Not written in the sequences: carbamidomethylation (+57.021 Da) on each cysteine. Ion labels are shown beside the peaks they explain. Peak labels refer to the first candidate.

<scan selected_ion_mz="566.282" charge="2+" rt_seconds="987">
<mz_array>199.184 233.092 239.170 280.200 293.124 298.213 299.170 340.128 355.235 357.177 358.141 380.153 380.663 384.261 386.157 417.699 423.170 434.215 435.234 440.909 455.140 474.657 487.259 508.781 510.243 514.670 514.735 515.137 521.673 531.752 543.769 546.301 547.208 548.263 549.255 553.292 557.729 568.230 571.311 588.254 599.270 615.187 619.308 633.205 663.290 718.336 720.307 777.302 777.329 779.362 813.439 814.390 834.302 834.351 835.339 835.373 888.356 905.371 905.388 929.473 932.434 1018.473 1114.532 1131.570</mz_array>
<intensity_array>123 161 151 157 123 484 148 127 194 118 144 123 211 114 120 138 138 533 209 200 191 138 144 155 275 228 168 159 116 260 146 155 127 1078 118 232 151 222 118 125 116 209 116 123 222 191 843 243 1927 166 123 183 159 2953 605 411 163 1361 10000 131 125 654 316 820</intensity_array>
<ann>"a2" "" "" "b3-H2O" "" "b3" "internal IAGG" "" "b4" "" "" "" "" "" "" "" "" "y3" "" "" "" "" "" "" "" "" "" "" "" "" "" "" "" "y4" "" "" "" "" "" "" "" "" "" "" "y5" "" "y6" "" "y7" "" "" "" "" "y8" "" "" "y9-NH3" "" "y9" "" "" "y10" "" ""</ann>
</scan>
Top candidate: LIAGGGDNCVR
Reliability: firm, 99%
Lower-ranked matches: none
Formula: C45H78N16O16S; Share of listed intensity explained: 65%; Source protein: Acetylornithine aminotransferase 2 (argD2, Q9A652); Location: 363-373; Taxon: Caulobacter vibrioides; Order not fixed by the main ion series: C9-R11

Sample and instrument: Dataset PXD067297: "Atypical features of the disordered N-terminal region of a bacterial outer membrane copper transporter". The analysed material came from Caulobacter vibrioides NA1000. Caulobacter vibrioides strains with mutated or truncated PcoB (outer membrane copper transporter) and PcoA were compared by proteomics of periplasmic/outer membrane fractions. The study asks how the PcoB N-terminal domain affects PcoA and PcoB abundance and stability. Sample conditions: strain: NA1000; medium: PYE. Proteins were cut into peptides with trypsin. The mass spectrometer used for acquisition was timsTOF Pro.